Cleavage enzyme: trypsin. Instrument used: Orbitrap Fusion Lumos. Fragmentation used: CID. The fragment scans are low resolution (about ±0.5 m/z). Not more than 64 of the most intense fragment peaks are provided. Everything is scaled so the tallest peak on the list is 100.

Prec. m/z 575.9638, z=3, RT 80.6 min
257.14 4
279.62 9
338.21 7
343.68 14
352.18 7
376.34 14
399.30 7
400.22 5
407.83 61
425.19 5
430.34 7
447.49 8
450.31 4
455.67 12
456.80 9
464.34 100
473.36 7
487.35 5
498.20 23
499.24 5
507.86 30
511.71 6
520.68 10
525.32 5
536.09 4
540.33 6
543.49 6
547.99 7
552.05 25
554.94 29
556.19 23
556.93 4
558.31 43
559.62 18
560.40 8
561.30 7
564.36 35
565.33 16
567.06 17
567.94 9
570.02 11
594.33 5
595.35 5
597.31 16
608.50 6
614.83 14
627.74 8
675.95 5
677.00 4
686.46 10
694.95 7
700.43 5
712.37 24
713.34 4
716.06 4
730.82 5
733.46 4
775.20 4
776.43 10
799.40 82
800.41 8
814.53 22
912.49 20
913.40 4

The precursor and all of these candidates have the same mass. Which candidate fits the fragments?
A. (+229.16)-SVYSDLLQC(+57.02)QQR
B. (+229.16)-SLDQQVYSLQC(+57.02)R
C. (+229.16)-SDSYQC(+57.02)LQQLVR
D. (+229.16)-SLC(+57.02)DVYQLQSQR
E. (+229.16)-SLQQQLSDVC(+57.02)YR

The answer is E.

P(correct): 99%
Peaks accounted for:
mz,ion
464.34,b6++
799.40,y6+
407.83,b5++
558.31,b3+
507.86,b7++
712.37,y5+
498.20,y3+
814.53,b5+
912.49,y7+
597.31,y4+
614.83,b9++
570.02,precursor-H2O+++
776.43,b11++
520.68,y8++
686.46,b4+
800.41,y6+ 13C
694.95,b10++
430.34,b2+
338.21,y2+
499.24,y3+ 13C
713.34,y5+ 13C
913.40,y7+ 13C